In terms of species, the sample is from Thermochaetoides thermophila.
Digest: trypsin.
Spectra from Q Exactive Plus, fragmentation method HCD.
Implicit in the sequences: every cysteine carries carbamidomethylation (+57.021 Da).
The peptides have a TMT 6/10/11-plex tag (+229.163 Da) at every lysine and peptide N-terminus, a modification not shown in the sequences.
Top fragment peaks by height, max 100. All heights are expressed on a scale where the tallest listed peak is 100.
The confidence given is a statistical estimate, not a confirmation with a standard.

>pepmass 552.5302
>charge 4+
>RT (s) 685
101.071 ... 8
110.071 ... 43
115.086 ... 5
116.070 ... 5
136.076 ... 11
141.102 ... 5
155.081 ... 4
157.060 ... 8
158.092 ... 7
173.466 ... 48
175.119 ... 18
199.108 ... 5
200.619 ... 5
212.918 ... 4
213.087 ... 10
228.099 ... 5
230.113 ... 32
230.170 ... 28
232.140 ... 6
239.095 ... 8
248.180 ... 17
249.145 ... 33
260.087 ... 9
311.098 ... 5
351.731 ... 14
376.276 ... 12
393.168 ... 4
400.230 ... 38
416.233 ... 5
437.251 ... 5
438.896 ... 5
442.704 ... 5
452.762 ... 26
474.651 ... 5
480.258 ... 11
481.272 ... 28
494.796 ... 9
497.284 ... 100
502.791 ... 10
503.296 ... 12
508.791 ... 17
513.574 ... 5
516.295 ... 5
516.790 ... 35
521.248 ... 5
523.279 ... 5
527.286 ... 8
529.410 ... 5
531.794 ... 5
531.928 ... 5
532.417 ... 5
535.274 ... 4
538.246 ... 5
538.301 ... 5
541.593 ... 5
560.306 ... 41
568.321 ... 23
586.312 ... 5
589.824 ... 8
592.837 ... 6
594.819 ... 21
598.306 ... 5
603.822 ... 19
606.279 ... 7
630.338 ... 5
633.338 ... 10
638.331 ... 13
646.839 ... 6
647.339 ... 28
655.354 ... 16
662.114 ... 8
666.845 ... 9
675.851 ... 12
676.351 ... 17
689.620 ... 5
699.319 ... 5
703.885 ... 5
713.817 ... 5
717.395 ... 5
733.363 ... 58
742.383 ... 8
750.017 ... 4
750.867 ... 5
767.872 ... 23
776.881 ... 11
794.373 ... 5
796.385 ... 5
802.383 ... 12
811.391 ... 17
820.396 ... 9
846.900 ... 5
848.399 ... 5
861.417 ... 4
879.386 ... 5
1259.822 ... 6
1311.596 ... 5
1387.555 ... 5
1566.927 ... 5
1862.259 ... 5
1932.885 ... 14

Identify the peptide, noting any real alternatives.
KDSDGASSSGDSSAPPGAR (0.99)

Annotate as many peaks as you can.
mz,ion
155.081,int PG
158.092,y1-17
175.119,y1
200.619,y4^2
230.170,tag ion
249.145,y5^2
260.087,int SDG
351.731,b2^2
400.230,y4
452.762,b4^2
480.258,y5-17
481.272,b5^2
497.284,y5
516.790,b6^2
560.306,b7^2
568.321,y6
594.819,b8-18^2
603.822,b8^2
638.331,y7-17
647.339,b9^2
655.354,y7
666.845,b10-18^2
675.851,b10^2
676.351,b10^2 iso1
733.363,b11^2
742.383,y8
767.872,b12-18^2
776.881,b12^2
811.391,b13-18^2
820.396,b13^2